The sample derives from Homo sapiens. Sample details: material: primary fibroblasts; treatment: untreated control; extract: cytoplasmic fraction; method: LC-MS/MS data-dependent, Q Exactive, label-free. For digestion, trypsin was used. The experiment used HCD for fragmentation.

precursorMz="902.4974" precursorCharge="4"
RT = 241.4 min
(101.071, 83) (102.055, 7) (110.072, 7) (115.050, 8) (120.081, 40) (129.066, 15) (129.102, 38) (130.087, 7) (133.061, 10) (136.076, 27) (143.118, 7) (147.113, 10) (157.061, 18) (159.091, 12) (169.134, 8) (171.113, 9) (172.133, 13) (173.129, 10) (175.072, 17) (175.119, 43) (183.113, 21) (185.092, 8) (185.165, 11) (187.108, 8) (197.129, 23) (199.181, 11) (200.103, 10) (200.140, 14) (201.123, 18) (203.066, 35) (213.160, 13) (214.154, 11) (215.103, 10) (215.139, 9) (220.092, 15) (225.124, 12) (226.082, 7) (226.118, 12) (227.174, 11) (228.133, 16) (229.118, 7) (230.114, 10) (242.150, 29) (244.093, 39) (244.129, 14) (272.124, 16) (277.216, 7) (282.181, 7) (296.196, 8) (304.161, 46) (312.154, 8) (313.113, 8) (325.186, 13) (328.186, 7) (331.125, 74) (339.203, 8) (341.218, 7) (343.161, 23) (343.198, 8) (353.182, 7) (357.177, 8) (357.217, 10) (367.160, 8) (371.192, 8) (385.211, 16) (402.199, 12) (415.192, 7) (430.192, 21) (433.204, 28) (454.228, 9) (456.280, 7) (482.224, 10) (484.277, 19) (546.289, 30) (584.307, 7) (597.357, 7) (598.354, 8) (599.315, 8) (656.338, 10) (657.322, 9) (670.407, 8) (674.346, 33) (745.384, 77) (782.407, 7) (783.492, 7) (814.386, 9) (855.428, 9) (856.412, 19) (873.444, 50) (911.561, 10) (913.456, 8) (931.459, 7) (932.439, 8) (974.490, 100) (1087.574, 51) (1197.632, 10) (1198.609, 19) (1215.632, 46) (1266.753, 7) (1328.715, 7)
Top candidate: SDQVN(+0.98)GVLVLSLLDKIIGAVDQIQLTQAQLEER [0.98]
Chemical formula: C157H268N42O54
Mass error: +2.5 ppm
Matched intensity: 75%
Protein's organism: Homo sapiens
Order taken from the database: S1-D2, N5-L8, L10-Q22
Explained peaks:
y8: 974.490
immonium Q: 101.071
y6: 745.384
b3: 331.125
y9: 1087.574
y7: 873.444
y2: 304.161
y10: 1215.632
y1: 175.119
int. DQ: 244.093
b2: 203.066
y5: 674.346
y4: 546.289
int. QI: 242.150
y3: 433.204
int. DQV: 343.161
int. LT-18: 197.129
b4: 430.192
int. LS-18: 183.113
y10-17: 1198.609
y7-17: 856.412
int. LS: 201.123
a2: 175.072
int. N(+0.98)GVL: 385.211
int. QV: 228.133
int. VN(+0.98)G: 272.124
int. GA: 129.066
int. QV-28: 200.140
int. DK: 244.129
int. QLT-18: 325.186
int. VL: 213.160
a4: 402.199
int. QI-28: 214.154
int. LL-28: 199.181
int. VL-28: 185.165
int. LL: 227.174
int. VN(+0.98): 215.103
int. TQ: 230.114
int. LS-28: 173.129
y10-18: 1197.632
y5-18: 656.338
int. QA: 200.103
int. LT: 215.139
int. IG: 171.113
y5-17: 657.322
b8: 814.386
y7-18: 855.428
int. VN(+0.98)-28: 187.108
y10-18^2: 599.315
int. DQI: 357.177
int. QLE: 371.192
int. QLT: 343.198
b3-18: 313.113
b9: 913.456
int. IGAV: 341.218
int. LD: 229.118
int. IQLT: 456.280
y3-18: 415.192
int. IG-28: 143.118
int. QLE-18: 353.182
immonium E: 102.055
y11: 1328.715